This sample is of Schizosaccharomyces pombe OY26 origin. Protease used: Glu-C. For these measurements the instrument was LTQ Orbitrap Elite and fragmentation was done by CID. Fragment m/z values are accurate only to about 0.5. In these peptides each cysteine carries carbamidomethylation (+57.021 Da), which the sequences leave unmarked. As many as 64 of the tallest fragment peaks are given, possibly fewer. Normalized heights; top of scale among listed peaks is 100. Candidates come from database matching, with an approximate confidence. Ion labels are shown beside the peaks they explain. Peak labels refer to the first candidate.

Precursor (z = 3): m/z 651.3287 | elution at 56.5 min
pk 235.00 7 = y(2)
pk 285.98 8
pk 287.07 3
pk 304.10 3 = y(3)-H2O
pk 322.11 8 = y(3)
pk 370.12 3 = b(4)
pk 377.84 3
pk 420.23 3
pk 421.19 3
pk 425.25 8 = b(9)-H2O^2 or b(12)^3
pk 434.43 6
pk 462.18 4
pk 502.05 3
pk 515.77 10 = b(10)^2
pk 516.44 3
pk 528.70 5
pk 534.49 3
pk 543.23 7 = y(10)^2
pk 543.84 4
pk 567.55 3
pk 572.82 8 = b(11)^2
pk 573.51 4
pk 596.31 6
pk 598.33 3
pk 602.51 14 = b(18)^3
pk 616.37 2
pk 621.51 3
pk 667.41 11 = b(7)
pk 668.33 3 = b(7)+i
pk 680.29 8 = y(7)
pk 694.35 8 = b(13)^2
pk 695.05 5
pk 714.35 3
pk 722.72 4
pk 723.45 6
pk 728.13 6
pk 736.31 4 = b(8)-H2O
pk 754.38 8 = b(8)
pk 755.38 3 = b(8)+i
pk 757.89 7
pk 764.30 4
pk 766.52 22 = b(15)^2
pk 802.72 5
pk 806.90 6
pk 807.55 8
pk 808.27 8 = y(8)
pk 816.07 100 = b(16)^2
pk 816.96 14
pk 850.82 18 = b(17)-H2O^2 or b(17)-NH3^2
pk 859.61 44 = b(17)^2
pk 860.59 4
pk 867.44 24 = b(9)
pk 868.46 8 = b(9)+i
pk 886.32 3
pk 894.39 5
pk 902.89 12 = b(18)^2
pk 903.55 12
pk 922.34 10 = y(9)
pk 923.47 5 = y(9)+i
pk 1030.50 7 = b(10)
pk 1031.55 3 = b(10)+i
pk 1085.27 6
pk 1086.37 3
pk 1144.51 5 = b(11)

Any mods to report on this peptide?
Modifications to report: none.

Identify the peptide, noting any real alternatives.
AAARPTVSIYNKDGSVSSE
Certainty: 99%